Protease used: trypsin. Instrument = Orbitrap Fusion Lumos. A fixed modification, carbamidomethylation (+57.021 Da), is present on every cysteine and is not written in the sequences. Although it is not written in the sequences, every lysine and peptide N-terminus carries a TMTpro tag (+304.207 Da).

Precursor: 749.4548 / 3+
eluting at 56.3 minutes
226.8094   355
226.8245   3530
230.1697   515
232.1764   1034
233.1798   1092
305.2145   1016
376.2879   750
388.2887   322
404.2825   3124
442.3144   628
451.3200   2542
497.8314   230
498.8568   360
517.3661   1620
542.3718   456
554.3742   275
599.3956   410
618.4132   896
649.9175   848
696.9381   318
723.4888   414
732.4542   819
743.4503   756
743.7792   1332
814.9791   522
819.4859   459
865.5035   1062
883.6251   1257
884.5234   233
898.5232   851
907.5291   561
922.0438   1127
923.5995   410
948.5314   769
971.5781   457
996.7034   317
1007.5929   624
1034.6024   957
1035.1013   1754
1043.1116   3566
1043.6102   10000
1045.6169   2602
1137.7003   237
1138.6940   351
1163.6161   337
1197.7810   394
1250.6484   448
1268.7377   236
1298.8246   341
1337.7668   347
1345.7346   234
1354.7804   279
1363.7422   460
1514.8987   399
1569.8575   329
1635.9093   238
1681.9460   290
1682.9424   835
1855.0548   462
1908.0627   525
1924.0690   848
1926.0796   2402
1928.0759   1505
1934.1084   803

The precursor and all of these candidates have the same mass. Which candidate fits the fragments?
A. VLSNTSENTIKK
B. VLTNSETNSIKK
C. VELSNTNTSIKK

The answer is B, VLTNSETNSIKK. Matched fragment ions of the b and y series: 13 for A, 24 for B and 15 for C.

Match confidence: confident, 99%
Ion assignments: 451.3200: y1+, 883.6251: y2+, 442.3144: y2++, 996.7034: y3+, 498.8568: y3++, 542.3718: y4++, 1197.7810: y5+, 599.3956: y5++, 1298.8246: y6+, 649.9175: y6++, 1514.8987: y8+, 814.9791: y9++, 865.5035: y10++, 922.0438: y11++, 404.2825: b1+, 517.3661: b2+, 618.4132: b3+, 732.4542: b4+, 819.4859: b5+, 948.5314: b6+, 1163.6161: b8+, 1250.6484: b9+, 1363.7422: b10+, 898.5232: b11++, 1345.7346: b10-H2O+, 376.2879: a1+, 743.4503: prec-H2O+++, 743.7792: prec-NH3+++, 305.2145: intact tag